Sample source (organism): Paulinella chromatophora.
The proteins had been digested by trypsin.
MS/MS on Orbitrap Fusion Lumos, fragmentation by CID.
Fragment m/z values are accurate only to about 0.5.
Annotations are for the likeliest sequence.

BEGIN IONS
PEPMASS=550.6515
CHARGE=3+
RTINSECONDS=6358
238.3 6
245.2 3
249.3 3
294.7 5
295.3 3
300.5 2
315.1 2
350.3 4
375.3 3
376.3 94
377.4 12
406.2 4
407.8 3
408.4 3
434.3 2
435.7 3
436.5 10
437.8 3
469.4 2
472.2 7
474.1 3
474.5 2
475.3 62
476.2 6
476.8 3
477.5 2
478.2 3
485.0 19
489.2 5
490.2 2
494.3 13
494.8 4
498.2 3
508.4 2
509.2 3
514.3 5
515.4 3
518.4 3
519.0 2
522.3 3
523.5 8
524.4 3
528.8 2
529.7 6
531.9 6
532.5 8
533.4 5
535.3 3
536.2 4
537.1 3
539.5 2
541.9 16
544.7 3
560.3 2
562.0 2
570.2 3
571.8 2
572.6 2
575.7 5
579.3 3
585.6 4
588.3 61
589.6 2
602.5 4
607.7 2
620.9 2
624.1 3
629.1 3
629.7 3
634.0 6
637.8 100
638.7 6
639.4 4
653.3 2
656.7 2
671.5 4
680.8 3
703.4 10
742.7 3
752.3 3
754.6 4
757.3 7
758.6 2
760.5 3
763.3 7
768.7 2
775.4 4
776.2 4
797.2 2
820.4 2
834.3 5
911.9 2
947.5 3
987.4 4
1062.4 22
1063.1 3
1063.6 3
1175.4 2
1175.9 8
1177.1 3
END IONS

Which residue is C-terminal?
K (lysine).

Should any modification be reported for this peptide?
Modified: yes (oxidation on M3 and a TMT 6/10/11-plex tag on K12).

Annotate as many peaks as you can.
376.3: y1 +K[TMT6plex]
475.3: y2 +V
703.4: y4 +DL
763.3: b6
834.3: b7 +A
947.5: b8 +L
1062.4: b9 +D
637.8: b11 2+ +LV
588.3: y3 or b10 2+
377.4: y1 13C
476.2: y2 13C

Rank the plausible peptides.
LYM[Oxidation]PIEALDLVK[TMT6plex]
Est. probability: 99%